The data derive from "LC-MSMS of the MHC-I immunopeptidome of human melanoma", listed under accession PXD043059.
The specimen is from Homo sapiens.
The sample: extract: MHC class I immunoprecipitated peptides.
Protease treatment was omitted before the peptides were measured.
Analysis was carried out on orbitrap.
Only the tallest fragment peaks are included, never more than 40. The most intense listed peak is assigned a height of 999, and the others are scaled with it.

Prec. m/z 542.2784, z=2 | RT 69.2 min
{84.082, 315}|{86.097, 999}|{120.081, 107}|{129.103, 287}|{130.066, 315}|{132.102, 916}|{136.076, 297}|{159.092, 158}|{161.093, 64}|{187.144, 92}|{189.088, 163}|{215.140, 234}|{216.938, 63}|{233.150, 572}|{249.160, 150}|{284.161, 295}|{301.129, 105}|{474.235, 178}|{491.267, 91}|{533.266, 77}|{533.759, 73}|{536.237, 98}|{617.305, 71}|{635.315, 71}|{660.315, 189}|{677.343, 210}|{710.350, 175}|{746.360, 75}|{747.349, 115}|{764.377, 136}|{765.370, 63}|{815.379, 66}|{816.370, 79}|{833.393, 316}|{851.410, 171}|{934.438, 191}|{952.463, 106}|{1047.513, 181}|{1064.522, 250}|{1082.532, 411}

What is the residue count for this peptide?
9 residues.

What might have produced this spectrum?
KTFNWSSTL - 99%

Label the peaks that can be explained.
132.10 y1+, 233.15 y2+, 491.27 b4+, 677.34 b5+, 764.38 b6+, 851.41 b7+, 952.46 b8+, 215.14 y2-H2O+, 474.24 b4-NH3+, 660.32 b5-NH3+, 746.36 b6-H2O+, 747.35 b6-NH3+, 833.39 b7-H2O+, 934.44 b8-H2O+, 533.27 p-H2O++, 533.76 p-NH3++, 161.09 internal ST-CO, 189.09 internal ST, 301.13 internal NW, 84.08 imm(K-NH3), 86.10 imm(L/I), 120.08 imm(F), 159.09 imm(W)

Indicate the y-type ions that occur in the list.
y1 and y2.